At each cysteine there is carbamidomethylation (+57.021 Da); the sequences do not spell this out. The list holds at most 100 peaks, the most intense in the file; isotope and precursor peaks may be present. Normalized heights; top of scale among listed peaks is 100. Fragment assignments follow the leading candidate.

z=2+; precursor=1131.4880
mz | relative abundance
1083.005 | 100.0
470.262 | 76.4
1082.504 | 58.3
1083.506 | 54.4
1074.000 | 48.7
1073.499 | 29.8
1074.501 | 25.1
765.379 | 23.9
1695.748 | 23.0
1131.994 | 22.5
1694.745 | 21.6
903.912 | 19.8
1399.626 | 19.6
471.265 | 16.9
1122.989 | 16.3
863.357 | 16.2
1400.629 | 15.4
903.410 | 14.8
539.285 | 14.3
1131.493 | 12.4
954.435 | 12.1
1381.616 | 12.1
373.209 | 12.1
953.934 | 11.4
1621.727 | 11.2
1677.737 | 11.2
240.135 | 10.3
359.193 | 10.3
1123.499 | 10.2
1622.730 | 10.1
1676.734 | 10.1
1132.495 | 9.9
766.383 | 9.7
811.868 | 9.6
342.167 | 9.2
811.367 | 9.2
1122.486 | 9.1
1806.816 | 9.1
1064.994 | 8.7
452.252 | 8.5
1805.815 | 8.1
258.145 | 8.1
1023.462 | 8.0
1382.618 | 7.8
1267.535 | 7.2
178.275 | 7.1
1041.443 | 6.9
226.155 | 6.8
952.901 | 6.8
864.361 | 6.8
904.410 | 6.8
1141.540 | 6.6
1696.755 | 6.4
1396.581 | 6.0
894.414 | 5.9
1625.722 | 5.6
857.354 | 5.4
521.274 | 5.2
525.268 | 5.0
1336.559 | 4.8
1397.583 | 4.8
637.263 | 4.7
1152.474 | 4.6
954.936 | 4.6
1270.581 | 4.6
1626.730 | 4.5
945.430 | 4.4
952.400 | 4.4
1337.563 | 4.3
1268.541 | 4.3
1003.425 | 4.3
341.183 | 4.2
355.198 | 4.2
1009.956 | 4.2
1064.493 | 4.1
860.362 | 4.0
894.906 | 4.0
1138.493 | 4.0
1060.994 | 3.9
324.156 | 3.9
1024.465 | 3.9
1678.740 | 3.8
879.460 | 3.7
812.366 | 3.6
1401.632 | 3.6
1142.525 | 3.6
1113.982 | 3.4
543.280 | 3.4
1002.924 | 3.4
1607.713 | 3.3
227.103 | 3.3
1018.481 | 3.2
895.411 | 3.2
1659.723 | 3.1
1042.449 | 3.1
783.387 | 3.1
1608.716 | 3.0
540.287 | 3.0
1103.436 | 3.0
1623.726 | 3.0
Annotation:
ion	m/z
y3	373.209
y4	470.262
y5	637.263
y7	863.357
y14^2	860.362
y16^2	952.400
y17^2	1002.924
b2	258.145
b3	359.193
b5	543.280
b10	1141.540
b11	1270.581
b12	1399.626
b14	1625.722
y3-H2O	355.198
y4-H2O	452.252
y5-H3PO4	539.285
y7-H3PO4	765.379
y8-H3PO4	894.414
y9-H3PO4	1023.462
y9-H2O	1103.436
y10-H3PO4	1138.493
y11-H3PO4	1267.535
y12-H3PO4	1396.581
y14-H3PO4	1621.727
y14-H3PO4^2	811.367
y16-H3PO4	1805.815
y16-H3PO4^2	903.410
y17-H3PO4^2	953.934
b2-H2O	240.135
b3-H2O	341.183
b3-NH3	342.167
b5-H2O	525.268
b8-H2O	879.460
b12-H2O	1381.616
b14-H2O	1607.713
b15-H3PO4	1694.745
precursor-H3PO4^2	1082.504
precursor-H2O^2	1122.486
precursor-NH3^2	1122.989
precursor^2	1131.493
internal PK	226.155
internal EP	227.103
internal PPE	324.156
y4 13C	471.265
y5-H3PO4 13C	540.287
y7-H3PO4 13C	766.383
y14-H3PO4^2 13C	811.868
y14-H3PO4^2 13C2	812.366
y7 13C	864.361
y8-H3PO4 13C	895.411
y16-H3PO4^2 13C	903.912
y16-H3PO4^2 13C2	904.410
y16^2 13C	952.901
y17-H3PO4^2 13C	954.435
y17-H3PO4^2 13C2	954.936
y17^2 13C	1003.425
y9-H3PO4 13C	1024.465
precursor-H3PO4^2 13C	1083.005
precursor-H3PO4^2 13C2	1083.506
precursor-NH3^2 13C	1123.499
precursor^2 13C	1131.994
precursor^2 13C2	1132.495
b10 13C	1142.525
y11-H3PO4 13C	1268.541
b12-H2O 13C	1382.618
y12-H3PO4 13C	1397.583
b12 13C	1400.629
b12 13C2	1401.632
b14-H2O 13C	1608.716
y14-H3PO4 13C	1622.730
y14-H3PO4 13C2	1623.726
b14 13C	1626.730
b15-H3PO4 13C	1695.748
b15-H3PO4 13C2	1696.755
y16-H3PO4 13C	1806.816
ID: EKTPSPKEEDEEPES[Phospho]PPEK
How sure: 0.99
Modifications: phosphorylation on S15; Error: -0.4 ppm; Share of listed intensity explained: 81%; Cleavages seen: 9 of 18; Stretches of unproven order: E1-K2, P4-S5, P6-D10, P13-E14, P17-K19

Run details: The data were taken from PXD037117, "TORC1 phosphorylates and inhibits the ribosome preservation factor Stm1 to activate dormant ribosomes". The study covers Saccharomyces cerevisiae and Homo sapiens. Conditions of this sample: extract: phosphopeptides (Fe(III)-IMAC enrichment). These spectra were measured on Orbitrap Fusion Lumos.